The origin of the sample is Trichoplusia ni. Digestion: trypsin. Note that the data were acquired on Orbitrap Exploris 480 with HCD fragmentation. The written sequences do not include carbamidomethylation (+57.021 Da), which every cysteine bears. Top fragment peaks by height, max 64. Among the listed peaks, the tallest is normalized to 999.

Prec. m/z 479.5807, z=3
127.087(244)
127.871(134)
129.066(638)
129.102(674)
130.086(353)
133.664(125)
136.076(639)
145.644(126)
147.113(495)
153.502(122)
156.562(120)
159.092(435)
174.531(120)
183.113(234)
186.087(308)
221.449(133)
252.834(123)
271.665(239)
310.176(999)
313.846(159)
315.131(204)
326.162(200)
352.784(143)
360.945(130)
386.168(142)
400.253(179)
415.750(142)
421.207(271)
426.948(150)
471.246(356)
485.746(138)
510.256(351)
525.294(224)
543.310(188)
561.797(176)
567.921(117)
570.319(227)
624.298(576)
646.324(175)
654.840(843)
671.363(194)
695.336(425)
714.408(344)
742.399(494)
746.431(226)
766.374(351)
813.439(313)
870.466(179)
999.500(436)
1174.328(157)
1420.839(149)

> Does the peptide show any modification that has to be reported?
The answer is no.

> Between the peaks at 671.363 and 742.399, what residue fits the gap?
Gap: 71.036 | Match: alanine (A) | Residue mass: 71.037

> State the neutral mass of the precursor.
Using (m/z − 1.00728) × 3, the mass is 1435.720 Da.

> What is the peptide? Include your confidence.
{"GAWRVTAANAEYK": 0.99}

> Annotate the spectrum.
147.113: y1; 310.176: y2; 510.256: y4; 624.298: y5; 695.336: y6; 766.374: y7; 561.797: y10++; 654.840: y11++; 129.066: b2; 471.246: b4; 570.319: b5; 671.363: b6; 742.399: b7; 813.439: b8; 129.102: y1-H2O; 130.086: y1-NH3; 421.207: y3-H2O; 646.324: y11-NH3++; 714.408: a7; 186.087: int. AN; 315.131: int. NAE; 386.168: int. ANAE; 136.076: Imm-Y; 159.092: Imm-W

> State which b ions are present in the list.
b2, b4, b5, b6, b7 and b8.

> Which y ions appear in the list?
y1, y2, y4, y5, y6, y7, y10 and y11.

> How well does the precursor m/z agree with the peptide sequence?
Computed m/z 479.5809, giving -0.4 ppm error.

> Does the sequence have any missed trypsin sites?
Missed cleavage count: 1; located after R4.